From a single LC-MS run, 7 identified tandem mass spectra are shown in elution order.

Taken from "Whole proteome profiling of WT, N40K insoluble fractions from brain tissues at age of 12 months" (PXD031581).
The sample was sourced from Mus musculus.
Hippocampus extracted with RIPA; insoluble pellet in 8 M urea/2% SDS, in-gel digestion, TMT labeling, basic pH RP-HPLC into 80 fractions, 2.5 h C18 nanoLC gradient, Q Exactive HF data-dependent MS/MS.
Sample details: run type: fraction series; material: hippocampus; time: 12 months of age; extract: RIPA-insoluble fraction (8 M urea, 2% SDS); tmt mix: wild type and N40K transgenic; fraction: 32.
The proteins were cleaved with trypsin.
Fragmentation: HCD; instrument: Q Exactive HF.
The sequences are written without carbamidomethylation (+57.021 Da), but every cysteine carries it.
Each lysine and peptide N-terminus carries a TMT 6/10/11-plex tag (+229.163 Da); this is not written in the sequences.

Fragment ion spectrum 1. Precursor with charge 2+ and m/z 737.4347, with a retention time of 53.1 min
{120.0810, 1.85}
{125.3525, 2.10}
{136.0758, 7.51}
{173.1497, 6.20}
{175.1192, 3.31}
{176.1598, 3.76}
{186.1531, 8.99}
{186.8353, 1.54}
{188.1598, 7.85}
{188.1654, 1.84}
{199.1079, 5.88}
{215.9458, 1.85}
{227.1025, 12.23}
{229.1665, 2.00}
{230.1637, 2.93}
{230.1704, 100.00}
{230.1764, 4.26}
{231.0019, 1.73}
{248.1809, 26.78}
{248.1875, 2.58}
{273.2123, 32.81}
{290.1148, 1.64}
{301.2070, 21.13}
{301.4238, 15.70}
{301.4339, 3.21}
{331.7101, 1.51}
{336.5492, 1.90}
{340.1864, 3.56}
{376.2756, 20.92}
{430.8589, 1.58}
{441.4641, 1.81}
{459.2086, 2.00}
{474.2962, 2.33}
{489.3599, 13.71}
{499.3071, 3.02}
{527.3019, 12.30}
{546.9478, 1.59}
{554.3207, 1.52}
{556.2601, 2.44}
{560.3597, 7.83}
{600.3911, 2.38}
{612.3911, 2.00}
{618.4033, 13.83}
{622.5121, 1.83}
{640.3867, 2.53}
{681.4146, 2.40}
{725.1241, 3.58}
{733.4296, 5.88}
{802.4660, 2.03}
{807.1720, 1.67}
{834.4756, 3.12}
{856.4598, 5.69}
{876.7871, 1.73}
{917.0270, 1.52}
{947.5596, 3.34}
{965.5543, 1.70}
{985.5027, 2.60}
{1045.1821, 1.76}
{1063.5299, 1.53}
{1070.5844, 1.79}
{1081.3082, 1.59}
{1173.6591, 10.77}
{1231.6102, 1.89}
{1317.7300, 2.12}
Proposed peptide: APELTDELK
P(correct): 99%
Also possible: none found
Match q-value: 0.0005
Protein match: Deoxynucleotidyltransferase terminal-interacting protein 2 (Dnttip2, Q8R2M2)
Taxon: Mus musculus
Observed mass: 1472.855 Da
Ion assignments: 230.17 cleaved tag | 273.21 a1+ | 301.21 b1+ | 340.19 internal PEL | 376.28 y1+ | 459.21 internal ELTD | 489.36 y2+ | 499.31 a3+ | 527.30 b3+ | 556.26 internal PELTD | 600.39 y3-H2O+ | 612.39 a4+ | 618.40 y3+ | 640.39 b4+ | 733.43 y4+ | 834.48 y5+ | 856.46 b6+ | 947.56 y6+ | 985.50 b7+ | 1173.66 y8+

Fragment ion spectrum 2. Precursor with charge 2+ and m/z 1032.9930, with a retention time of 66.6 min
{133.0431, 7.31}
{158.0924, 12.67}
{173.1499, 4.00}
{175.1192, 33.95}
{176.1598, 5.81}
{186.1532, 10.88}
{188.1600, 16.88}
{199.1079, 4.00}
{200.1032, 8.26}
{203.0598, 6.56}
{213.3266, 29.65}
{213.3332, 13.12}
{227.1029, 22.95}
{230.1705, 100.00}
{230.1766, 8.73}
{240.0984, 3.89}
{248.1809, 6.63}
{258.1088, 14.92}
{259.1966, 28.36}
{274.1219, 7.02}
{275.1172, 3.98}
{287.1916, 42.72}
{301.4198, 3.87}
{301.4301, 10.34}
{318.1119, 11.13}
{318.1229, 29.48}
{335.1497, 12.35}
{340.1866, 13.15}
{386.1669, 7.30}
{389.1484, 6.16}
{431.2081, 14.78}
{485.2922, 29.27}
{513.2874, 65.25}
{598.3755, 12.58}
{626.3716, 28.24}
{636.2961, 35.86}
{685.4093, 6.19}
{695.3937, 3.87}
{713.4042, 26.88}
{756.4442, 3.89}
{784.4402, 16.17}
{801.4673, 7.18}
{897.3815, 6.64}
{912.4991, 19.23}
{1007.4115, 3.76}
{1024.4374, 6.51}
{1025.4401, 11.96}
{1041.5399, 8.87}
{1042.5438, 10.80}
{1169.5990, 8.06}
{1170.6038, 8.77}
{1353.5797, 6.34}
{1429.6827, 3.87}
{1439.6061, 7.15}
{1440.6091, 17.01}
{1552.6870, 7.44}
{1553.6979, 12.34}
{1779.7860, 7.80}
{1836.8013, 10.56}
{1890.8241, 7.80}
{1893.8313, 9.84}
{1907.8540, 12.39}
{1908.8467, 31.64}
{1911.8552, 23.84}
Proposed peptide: GPELSAQEQMEGMLCR
P(correct): 99%
Also possible: none found
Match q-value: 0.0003
Protein match: Spectrin beta chain (Sptbn2, Q68FG2)
Taxon: Mus musculus
Observed mass: 2063.971 Da
Ion assignments: 133.04 immonium C(cam) | 158.09 y1-NH3+ | 175.12 y1+ | 199.11 internal PE-CO | 200.10 internal AQ | 227.10 internal PE | 230.17 cleaved tag | 240.10 internal QE-H2O | 258.11 internal QE | 259.20 a1+ | 274.12 internal LC | 287.19 b1+ | 318.11 internal MEG | 318.12 y2-NH3+ | 335.15 y2+ | 340.19 internal PEL | 386.17 internal QEQ | 389.15 internal EQM | 431.21 y3-NH3+ | 485.29 a3+ | 513.29 b3+ | 598.38 a4+ | 626.37 b4+ | 636.30 y5+ | 685.41 a5+ | 695.39 b5-H2O+ | 713.40 b5+ | 756.44 a6+ | 784.44 b6+ | 912.50 b7+ | 1007.41 y8-NH3+ | 1024.44 y8+ | 1041.54 b8+ | 1042.54 b8+ 13C | 1169.60 b9+ | 1170.60 b9+ 13C | 1429.68 b11+ | 1439.61 y12+ | 1552.69 y13+ | 1553.70 y13+ 13C

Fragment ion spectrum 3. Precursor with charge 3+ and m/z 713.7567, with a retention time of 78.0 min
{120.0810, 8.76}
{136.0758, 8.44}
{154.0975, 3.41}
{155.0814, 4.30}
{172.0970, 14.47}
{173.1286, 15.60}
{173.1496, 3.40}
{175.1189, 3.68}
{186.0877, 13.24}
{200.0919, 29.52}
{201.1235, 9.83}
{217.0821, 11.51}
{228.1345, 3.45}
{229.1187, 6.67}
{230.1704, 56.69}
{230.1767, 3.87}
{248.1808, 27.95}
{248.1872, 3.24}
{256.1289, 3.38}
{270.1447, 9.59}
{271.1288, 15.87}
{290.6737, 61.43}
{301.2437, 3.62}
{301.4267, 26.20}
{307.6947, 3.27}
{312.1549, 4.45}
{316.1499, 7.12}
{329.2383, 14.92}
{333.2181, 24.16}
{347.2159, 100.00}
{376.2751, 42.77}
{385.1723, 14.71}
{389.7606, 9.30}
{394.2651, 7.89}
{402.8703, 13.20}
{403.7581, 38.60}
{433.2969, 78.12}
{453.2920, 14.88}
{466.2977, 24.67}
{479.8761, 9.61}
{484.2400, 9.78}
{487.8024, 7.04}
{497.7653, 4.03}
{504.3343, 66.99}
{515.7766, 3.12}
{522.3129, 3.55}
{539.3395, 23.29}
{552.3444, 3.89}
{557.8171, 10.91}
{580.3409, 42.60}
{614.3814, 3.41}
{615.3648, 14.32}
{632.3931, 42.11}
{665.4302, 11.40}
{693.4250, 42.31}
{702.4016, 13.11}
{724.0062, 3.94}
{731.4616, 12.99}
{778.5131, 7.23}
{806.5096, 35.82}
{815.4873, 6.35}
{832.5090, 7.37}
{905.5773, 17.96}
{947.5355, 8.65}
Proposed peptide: VHNLLVSSLDTVQAGK
P(correct): 99%
Also possible: none found
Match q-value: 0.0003
Protein match: HEAT repeat-containing protein 5B (Heatr5b, Q8C547)
Taxon: Mus musculus
Observed mass: 2138.248 Da
Ion assignments: 173.13 internal SL-CO | 201.12 internal SL | 217.08 internal DT | 228.13 internal NL | 229.12 internal LD | 230.17 cleaved tag | 290.67 b3++ | 301.24 a1+ | 316.15 internal SLD | 329.24 b1+ | 347.22 b4++ | 376.28 y1+ | 403.76 b5++ | 433.30 y2+ | 453.29 b6++ | 466.30 b2+ | 487.80 b7-H2O++ | 504.33 y3+ | 552.34 a3+ | 580.34 b3+ | 614.38 y4-H2O+ | 615.36 y4-NH3+ | 632.39 y4+ | 665.43 a4+ | 693.43 b4+ | 731.46 y5+ | 778.51 a5+ | 806.51 b5+ | 815.49 y6-NH3+ | 832.51 y6+ | 905.58 b6+ | 947.54 y7+

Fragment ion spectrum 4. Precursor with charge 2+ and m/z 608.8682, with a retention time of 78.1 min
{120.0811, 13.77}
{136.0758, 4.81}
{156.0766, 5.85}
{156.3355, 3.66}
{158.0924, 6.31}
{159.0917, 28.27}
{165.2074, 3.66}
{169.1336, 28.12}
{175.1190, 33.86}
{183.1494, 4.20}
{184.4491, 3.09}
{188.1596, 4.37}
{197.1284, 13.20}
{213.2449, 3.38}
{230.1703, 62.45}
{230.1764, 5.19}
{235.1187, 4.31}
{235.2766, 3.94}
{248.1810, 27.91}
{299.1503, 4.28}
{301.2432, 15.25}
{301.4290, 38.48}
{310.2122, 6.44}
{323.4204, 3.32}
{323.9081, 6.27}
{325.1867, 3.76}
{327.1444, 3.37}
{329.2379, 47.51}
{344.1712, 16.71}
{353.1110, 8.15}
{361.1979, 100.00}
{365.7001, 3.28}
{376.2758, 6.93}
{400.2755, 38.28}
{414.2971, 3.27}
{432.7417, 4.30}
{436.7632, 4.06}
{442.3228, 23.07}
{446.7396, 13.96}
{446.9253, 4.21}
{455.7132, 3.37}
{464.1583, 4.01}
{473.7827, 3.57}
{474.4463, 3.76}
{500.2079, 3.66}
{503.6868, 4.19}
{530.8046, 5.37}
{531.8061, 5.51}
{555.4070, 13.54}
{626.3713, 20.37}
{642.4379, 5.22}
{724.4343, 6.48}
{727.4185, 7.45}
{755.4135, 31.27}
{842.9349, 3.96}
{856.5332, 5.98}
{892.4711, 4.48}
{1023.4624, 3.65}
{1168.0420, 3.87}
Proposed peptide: VLISVDWR
P(correct): 99%
Also possible: none found
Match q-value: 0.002
Protein match: Multimerin-2 (Mmrn2, A6H6E2)
Taxon: Mus musculus
Observed mass: 1215.722 Da
Ion assignments: 158.09 y1-NH3+ | 159.09 immonium W | 175.12 y1+ | 230.17 cleaved tag | 301.24 a1+ | 329.24 b1+ | 344.17 y2-NH3+ | 361.20 y2+ | 442.32 b2+ | 555.41 b3+ | 642.44 b4+ | 856.53 b6+

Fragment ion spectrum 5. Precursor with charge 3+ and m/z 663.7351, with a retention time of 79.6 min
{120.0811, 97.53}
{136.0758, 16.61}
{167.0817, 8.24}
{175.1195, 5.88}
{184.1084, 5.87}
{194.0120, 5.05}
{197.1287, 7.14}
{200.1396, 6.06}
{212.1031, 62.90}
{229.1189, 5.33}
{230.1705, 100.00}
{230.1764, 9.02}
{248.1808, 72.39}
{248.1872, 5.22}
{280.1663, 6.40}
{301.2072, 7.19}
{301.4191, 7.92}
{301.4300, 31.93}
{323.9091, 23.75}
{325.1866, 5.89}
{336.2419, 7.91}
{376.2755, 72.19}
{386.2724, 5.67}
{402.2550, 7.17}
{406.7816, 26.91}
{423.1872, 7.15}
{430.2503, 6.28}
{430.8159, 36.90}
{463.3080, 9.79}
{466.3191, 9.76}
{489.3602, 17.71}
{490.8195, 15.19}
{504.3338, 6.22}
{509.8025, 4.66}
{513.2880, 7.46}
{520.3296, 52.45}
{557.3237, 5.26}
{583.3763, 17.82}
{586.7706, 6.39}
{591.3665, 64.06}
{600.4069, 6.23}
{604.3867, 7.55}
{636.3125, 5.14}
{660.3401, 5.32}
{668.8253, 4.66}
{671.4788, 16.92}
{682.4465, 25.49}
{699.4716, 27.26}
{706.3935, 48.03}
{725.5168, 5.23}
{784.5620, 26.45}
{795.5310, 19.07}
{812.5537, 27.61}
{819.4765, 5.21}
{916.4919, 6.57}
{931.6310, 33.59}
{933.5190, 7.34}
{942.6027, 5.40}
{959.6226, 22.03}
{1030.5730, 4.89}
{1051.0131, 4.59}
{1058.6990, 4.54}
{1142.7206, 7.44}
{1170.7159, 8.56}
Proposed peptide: RTLVLFPNIDAGSK
P(correct): 99%
Also possible: none found
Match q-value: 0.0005
Protein match: Bifunctional UDP-N-acetylglucosamine 2-epimerase/N-acetylmannosamine kinase (Gne, Q91WG8)
Taxon: Mus musculus
Observed mass: 1988.183 Da
Ion assignments: 120.08 immonium F | 184.11 internal PN-CO | 212.10 internal PN | 229.12 internal ID | 230.17 cleaved tag | 325.19 internal PNI | 376.28 y1+ | 386.27 b1+ | 406.78 b5++ | 463.31 y2+ | 520.33 y3+ | 583.38 b3-NH3+ | 591.37 y4+ | 600.41 b3+ | 671.48 a4+ | 682.45 b4-NH3+ | 699.47 b4+ | 706.39 y5+ | 784.56 a5+ | 795.53 b5-NH3+ | 812.55 b5+ | 819.48 y6+ | 916.49 y7-NH3+ | 931.63 a6+ | 933.52 y7+ | 942.60 b6-NH3+ | 959.62 b6+ | 1030.57 y8+ | 1142.72 a8+ | 1170.72 b8+

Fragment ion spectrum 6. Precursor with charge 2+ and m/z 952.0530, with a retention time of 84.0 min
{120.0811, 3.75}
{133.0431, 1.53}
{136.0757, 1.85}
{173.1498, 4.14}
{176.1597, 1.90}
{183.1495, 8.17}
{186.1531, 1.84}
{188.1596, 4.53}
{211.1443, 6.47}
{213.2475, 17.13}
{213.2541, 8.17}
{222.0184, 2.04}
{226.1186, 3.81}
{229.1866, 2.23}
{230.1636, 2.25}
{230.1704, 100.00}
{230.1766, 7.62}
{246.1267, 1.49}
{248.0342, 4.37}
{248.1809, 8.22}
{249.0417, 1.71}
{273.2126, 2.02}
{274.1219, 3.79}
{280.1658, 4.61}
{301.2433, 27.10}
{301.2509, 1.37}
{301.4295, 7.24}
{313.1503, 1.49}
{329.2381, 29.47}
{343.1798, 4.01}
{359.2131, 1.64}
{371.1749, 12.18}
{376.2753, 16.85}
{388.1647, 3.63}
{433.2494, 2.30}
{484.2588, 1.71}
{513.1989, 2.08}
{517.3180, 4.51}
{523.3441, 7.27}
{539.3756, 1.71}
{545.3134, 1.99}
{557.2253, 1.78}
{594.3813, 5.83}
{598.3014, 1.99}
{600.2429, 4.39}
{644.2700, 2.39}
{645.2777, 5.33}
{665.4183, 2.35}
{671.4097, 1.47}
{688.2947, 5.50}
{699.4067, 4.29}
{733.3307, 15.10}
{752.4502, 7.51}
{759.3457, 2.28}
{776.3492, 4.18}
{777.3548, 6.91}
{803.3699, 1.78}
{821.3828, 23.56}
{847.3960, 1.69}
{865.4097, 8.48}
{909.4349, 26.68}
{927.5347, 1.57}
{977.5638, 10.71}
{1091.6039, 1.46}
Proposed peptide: VPLCINPQSAAFK
P(correct): 99%
Also possible: none found
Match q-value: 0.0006
Protein match: Serine/threonine-protein kinase NLK (Nlk, O54949)
Taxon: Mus musculus
Observed mass: 1902.091 Da
Ion assignments: 120.08 immonium F | 133.04 immonium C(cam) | 230.17 cleaved tag | 301.24 a1+ | 313.15 internal PQS | 329.24 b1+ | 371.17 internal PLC | 376.28 y1+ | 388.16 internal CIN | 484.26 internal PLCI | 523.34 y2+ | 539.38 b3+ | 594.38 y3+ | 598.30 internal PLCIN | 665.42 y4+ | 671.41 a4+ | 699.41 b4+ | 752.45 y5+ | 977.56 y7+ | 1091.60 y8+

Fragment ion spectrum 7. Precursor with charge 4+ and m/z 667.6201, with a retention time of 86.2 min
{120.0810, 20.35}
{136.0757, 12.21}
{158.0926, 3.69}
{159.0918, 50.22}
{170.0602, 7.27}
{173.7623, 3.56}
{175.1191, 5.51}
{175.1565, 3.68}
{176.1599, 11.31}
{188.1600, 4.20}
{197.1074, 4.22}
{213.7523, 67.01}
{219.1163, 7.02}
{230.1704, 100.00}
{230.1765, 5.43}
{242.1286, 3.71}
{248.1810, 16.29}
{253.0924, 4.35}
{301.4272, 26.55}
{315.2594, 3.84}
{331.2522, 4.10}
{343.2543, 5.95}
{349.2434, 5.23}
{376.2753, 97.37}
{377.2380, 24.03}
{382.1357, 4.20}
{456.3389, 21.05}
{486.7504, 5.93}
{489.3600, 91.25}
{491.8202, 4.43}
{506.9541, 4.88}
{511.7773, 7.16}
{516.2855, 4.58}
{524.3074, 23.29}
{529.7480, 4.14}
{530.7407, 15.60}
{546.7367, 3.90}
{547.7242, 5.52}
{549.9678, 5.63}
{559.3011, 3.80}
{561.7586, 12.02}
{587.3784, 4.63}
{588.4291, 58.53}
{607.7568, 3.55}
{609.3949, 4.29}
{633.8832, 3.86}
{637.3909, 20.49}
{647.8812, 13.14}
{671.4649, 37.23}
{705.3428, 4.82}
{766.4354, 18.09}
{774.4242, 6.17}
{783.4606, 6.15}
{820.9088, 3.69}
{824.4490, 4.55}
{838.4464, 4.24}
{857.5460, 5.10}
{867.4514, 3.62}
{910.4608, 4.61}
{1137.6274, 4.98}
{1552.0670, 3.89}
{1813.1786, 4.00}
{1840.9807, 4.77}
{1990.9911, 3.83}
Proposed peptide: FFLENGKHDEAWM(+15.99)VLK
P(correct): 99%
Also possible: none found
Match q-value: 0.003
Protein match: Synaptic vesicle glycoprotein 2A (Sv2a, Q9JIS5)
Taxon: Mus musculus
Observed mass: 2666.451 Da
Ion assignments: 120.08 immonium F | 159.09 immonium W | 230.17 cleaved tag | 253.09 internal HD | 349.24 a1+ | 376.28 y1+ | 377.24 b1+ | 382.14 internal HDE | 489.36 y2+ | 516.29 b9+++ | 524.31 b2+ | 559.30 b10+++ | 588.43 y3+ | 609.39 a3+ | 637.39 b3+ | 647.88 b7++ | 671.46 y4-CH4SO+ | 766.44 b4+ | 838.45 b10++ | 857.55 y5-CH4SO+